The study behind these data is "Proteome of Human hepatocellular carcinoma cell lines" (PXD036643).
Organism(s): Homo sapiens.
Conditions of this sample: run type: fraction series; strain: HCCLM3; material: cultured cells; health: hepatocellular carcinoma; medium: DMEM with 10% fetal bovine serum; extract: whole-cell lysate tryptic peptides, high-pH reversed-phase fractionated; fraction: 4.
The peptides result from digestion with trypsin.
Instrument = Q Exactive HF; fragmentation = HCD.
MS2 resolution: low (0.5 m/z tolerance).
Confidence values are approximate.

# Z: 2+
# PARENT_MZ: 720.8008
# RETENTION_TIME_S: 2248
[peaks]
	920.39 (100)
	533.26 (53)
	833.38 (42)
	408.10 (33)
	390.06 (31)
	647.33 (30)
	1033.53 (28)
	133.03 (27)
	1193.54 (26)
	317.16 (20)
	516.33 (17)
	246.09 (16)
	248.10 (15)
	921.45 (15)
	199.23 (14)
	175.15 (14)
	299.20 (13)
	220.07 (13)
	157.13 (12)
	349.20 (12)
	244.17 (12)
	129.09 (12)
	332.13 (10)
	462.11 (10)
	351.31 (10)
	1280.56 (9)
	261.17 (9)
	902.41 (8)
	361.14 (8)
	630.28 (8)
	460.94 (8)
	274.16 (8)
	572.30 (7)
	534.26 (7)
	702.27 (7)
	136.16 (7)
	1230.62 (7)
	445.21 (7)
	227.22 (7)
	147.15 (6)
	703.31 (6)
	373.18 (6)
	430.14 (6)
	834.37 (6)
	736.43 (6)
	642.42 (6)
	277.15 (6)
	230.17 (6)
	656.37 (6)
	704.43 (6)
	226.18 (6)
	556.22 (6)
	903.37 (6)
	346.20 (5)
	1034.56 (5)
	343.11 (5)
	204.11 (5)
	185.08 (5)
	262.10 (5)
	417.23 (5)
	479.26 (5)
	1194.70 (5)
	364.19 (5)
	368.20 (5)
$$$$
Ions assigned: a1 (133.03), y1-H2O (157.13), y1 (175.15), a2 (220.07), b2-H2O (230.17), y2-H2O (244.17), b2 (248.10), y3-NH3 (332.13), y3 (349.20), b3-H2O (390.06), b3 (408.10), y7^2+ (417.23), y8^2+ (460.94), y5-NH3 (516.33), y5 (533.26), y5 isotope (534.26), y6-NH3 (630.28), y6 (647.33), y7 (833.38), y7 isotope (834.37), y8-H2O (902.41), y8 (920.39), y8 isotope (921.45), y9 (1033.53), y9 isotope (1034.56), y10 (1193.54), y10 isotope (1194.70), y11 (1280.56)
Possible sequences:
1. C[Carbamidomethyl]SC[Carbamidomethyl]ISWNPSSSR [0.99]
Modifications: carbamidomethylation on C1 and carbamidomethylation on C3; Elemental formula: C57H89N19O21S2; Matched intensity: 67%; Bond coverage: 9 of 11; Source protein: Nucleoporin SEH1 (SEH1L, Q96EE3); Species: Homo sapiens; Measured neutral mass: 1439.587 Da; Stretches of unproven order: P8-S9